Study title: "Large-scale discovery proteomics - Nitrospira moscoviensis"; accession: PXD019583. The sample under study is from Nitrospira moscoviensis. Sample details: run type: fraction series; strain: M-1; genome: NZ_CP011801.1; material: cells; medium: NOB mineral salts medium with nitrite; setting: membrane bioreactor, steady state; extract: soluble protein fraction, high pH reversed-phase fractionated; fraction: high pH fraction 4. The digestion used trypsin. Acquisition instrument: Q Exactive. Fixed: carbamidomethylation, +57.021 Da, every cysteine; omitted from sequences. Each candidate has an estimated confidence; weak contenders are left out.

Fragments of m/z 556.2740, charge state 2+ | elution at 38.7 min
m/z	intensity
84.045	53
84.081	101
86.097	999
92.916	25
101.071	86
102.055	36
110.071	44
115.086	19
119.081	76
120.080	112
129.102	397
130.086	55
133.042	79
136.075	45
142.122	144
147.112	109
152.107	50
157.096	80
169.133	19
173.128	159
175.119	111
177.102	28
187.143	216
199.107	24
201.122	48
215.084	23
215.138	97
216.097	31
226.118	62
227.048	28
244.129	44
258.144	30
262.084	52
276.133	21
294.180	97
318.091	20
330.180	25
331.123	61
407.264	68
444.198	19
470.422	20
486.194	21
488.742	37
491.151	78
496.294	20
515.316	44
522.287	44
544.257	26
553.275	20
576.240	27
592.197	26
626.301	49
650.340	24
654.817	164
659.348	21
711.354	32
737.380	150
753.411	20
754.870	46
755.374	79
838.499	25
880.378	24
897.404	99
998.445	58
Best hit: ITCSQDLFK
Confidence: 0.99
Modifications: only the fixed ones
Formula: C48H78N12O16S
Mass error: -4.0 ppm
Backbone bonds with an ion: 8 of 8
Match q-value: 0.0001
Source protein: MPN domain-containing protein (NITMOv2_2056, A0A0K2GC03)
Organism: Nitrospira moscoviensis
Measured neutral mass: 1110.533 Da
Residues whose order the peaks leave open: none
Fragment assignments:
84.05 Q-NH3 immonium
84.08 K-NH3 immonium
86.10 L/I immonium
101.07 Q immonium
120.08 F immonium
129.10 y1-H2O
130.09 y1-NH3
133.04 C(cam) immonium
147.11 y1
187.14 a2
215.14 b2
216.10 internal-SQ
262.08 internal-TC
294.18 y2
331.12 internal-SQD
407.26 y3
444.20 b4-H2O
491.15 internal-CSQD
522.29 y4
650.34 y5
737.38 y6
880.38 y7-NH3
897.40 y7
998.45 y8